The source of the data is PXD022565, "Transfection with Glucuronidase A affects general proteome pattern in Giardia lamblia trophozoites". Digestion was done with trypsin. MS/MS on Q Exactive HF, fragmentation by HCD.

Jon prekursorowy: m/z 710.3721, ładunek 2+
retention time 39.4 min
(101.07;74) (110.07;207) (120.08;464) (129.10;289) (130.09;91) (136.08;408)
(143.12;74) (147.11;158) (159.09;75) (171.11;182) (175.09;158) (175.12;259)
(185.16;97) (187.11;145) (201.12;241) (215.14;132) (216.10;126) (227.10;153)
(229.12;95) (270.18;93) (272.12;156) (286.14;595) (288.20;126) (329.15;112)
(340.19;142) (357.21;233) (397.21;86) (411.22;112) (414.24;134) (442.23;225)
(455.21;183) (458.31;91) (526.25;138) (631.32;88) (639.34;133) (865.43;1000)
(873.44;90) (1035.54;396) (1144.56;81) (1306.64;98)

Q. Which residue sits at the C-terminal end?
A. K (lysine).

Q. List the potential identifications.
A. IGDVGLPEIDYTK (prob. 0.99)

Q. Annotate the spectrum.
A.
m/z 147.11: y1 +K
m/z 411.22: y3 +YT
m/z 526.25: y4 +D
m/z 639.34: y5 +I
m/z 865.43: y7 +PE
m/z 1035.54: y9 +GL
m/z 171.11: b2 +IG
m/z 286.14: b3 +D
m/z 442.23: b5 +VG
m/z 129.10: y1-H2O
m/z 130.09: y1-NH3
m/z 143.12: a2
m/z 414.24: a5
m/z 201.12: ID-CO internal
m/z 227.10: PE internal
m/z 229.12: ID internal
m/z 270.18: VGL internal
m/z 272.12: GDV internal
m/z 329.15: GDVG internal
m/z 340.19: LPE internal
m/z 455.21: PEID internal
m/z 136.08: Imm-Y

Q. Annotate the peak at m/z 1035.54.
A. The m/z 1035.54 peak is y9, meaning the last 9 residues (GLPEIDYTK), charge 1+.

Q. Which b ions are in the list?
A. b2, b3 and b5.

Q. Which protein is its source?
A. non-specific serine/threonine protein kinase (QR46_1327, A0A132NX79), residues 218 to 230.

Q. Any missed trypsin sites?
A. There are none.